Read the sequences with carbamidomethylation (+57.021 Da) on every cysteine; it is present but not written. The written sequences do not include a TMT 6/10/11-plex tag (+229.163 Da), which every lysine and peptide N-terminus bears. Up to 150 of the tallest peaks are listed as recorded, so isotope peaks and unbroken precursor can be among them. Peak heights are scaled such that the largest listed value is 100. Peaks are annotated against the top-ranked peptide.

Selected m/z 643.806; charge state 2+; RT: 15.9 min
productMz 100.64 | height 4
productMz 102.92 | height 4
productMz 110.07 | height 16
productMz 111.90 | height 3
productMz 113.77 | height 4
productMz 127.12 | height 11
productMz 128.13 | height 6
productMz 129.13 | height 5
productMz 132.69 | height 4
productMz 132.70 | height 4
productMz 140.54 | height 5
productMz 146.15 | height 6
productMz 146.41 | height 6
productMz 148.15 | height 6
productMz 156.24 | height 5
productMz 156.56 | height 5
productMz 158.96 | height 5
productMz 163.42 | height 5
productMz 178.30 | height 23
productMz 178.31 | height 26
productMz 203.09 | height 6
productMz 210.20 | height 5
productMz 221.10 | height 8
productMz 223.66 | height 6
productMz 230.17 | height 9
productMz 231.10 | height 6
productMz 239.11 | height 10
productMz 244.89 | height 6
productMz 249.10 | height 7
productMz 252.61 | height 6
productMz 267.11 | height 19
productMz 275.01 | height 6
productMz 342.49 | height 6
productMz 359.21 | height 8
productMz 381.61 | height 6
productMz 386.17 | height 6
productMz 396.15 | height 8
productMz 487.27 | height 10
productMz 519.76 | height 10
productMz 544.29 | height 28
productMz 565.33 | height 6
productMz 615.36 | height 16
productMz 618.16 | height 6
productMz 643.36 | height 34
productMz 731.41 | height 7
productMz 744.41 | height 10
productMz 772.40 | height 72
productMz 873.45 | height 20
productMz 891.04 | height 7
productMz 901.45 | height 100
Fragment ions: y3+ +HET = 386.17, b1+ +E = 359.21, b2+ +Q = 487.27, b3+ +G = 544.29, b5+ +VE = 772.40, b6+ +E = 901.45, b7++ +H = 519.76, y2-H2O+ = 231.10, a5+ = 744.41, a6+ = 873.45, internal EH-CO = 239.11, internal EH-H2O = 249.10, internal EH = 267.11, internal EEH = 396.15, immonium H = 110.07, tag ion = 230.17, reporter ion = 127.12, reporter ion = 128.13, reporter ion = 129.13
Match: EQGVEEHET - 98%
Molecular formula: C50[13C]4H84N13[15N]O22 | Calculated mass: 1285.5989 Da | Explained intensity: 59% | Bond coverage: 6 of 8 | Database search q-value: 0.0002 | Organism: Mus musculus | Observed mass: 1285.597 Da | Specificity: one end was not made by the enzyme | Stretches of unproven order: V4-E5, E8-T9

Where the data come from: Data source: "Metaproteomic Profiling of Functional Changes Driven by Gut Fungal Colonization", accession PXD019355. The sample comes from Mus musculus. Experimental condition: material: jejunal tissue. The proteins had been digested by trypsin. MS2 spectra: HCD, acquired on Orbitrap Fusion Lumos.